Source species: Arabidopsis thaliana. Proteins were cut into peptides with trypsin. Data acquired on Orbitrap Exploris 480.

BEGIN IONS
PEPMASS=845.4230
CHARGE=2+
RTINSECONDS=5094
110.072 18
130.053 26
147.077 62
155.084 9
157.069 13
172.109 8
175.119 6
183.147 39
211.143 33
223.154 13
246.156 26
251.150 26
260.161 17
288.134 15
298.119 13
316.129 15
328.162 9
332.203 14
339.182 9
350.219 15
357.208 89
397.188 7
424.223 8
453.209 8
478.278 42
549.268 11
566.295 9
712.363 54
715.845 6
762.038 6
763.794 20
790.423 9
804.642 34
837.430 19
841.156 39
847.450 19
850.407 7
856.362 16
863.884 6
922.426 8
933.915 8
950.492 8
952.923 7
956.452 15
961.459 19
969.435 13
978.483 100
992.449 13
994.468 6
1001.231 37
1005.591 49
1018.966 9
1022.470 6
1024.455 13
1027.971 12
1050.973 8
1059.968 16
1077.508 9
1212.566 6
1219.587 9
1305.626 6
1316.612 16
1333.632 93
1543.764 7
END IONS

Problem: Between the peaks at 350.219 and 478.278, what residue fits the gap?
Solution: The two peaks differ by 128.059; this matches glutamine (Q), residue mass 128.059.

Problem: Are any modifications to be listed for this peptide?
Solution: No.

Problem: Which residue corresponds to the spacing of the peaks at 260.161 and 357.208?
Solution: Observed difference: 97.047. Matching residue: proline (P). Residue mass: 97.053.

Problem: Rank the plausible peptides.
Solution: HLVQPTNGMPSGNPLQ (0.99)

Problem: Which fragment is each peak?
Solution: 110.072 -> Imm-H, 147.077 -> y1, 211.143 -> PL internal, 223.154 -> a2, 251.150 -> b2, 260.161 -> y2, 350.219 -> b3, 357.208 -> y3, 424.223 -> b8^2, 453.209 -> PSGNP internal, 478.278 -> b4, 566.295 -> PSGNPL internal, 712.363 -> y7, 715.845 -> b14^2, 790.423 -> b7, 847.450 -> b8, 950.492 -> a9, 961.459 -> b9-NH3, 978.483 -> b9, 1212.566 -> y12, 1219.587 -> b12, 1316.612 -> b13-NH3, 1333.632 -> b13, 1543.764 -> b15

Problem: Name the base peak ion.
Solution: m/z 978.483 is assigned as b9, that is, the first 9 residues (HLVQPTNGM), charge 1+.